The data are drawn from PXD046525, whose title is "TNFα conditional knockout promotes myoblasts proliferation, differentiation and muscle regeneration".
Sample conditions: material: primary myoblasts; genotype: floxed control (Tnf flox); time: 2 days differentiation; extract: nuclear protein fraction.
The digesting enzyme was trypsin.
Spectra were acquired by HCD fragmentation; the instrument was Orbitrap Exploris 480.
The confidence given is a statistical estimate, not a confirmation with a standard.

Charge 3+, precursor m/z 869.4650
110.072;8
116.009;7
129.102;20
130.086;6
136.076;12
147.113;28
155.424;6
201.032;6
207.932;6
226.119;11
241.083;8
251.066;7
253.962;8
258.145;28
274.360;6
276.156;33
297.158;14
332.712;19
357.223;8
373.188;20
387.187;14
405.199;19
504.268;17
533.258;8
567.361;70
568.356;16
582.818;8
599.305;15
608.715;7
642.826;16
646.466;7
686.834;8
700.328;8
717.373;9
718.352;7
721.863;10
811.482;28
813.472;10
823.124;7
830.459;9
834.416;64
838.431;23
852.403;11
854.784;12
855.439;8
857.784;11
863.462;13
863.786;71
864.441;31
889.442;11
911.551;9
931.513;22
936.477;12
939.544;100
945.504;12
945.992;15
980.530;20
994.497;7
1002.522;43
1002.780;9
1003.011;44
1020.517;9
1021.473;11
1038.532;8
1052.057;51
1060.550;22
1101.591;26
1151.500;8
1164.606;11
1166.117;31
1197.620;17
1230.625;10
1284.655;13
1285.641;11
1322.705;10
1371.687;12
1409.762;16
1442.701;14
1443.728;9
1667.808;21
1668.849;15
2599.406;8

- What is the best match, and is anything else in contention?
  {"RVTPLPFQPQASSHETLNVVEEK": "fairly high, 90%"}

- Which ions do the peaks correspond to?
  939.544 -> b8 | 863.786 -> parent-NH3³⁺ | 567.361 -> b5 | 834.416 -> y15²⁺ | 1052.057 -> b19²⁺ | 1002.522 -> b18²⁺ | 276.156 -> y2 | 1166.117 -> b21²⁺ | 147.113 -> y1 | 811.482 -> b7 | 258.145 -> y2-H2O | 1101.591 -> b20²⁺ | 838.431 -> b15²⁺ | 1060.550 -> y9 | 931.513 -> y8 | 1667.808 -> y15 | 373.188 -> int PFQ | 129.102 -> y1-H2O | 332.712 -> b6²⁺ | 405.199 -> y3 | 504.268 -> y4 | 1197.620 -> y10 | 642.826 -> y11²⁺ | 1409.762 -> b13 | 599.305 -> y10²⁺ | 387.187 -> y3-H2O | 297.158 -> int PQA | 1442.701 -> y13 | 863.462 -> parent-H2O³⁺ | 1284.655 -> y11 | 936.477 -> b17-H2O²⁺ | 1371.687 -> y12 | 945.504 -> b17²⁺ | 889.442 -> y16-H2O²⁺ | 226.119 -> int QP | 1230.625 -> b22²⁺ | 721.863 -> y13²⁺ | 1322.705 -> b12 | 717.373 -> y6 | 911.551 -> a8 | 830.459 -> y7 | 1020.517 -> y18²⁺ | 110.072 -> imm H | 357.223 -> b3 | 130.086 -> y1-NH3

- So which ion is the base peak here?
  Ion b8 is the peak at m/z 939.544: the first 8 residues (RVTPLPFQ), charge 1+.

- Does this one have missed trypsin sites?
  1 (after R1).